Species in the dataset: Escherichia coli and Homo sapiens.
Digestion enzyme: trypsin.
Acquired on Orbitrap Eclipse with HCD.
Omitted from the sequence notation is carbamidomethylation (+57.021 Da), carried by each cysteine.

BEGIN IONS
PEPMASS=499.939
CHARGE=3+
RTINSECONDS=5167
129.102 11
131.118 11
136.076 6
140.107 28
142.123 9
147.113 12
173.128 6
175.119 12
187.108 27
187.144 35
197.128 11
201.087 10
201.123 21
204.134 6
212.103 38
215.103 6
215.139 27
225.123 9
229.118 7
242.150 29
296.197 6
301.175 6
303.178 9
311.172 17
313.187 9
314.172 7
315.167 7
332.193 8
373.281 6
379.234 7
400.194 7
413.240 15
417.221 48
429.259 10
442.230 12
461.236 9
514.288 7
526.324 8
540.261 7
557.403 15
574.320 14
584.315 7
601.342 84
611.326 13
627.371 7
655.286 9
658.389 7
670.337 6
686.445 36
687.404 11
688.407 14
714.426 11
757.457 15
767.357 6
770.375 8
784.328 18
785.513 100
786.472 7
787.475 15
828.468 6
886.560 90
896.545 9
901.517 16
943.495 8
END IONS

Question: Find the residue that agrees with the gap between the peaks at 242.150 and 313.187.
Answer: That is a gap of 71.037, so it matches alanine (A) (residue mass 71.037).

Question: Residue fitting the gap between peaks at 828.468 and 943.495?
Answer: Difference 115.027, in line with aspartate (D) (residue mass 115.027).

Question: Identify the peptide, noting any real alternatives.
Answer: LQAEIDNIK(prop)NQR - strong, 90%

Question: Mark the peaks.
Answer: 601.342 = y4 | 417.221 = y3 | 242.150 = b2 | 442.230 = b4 | 175.119 = y1 | 714.426 = y5 | 313.187 = b3 | 303.178 = y2 | 225.123 = b2-NH3 | 943.495 = y7 | 400.194 = y3-NH3 | 314.172 = internal AEI | 584.315 = y4-NH3 | 828.468 = y6 | 670.337 = b6 | 301.175 = y4^2+ | 767.357 = b7-NH3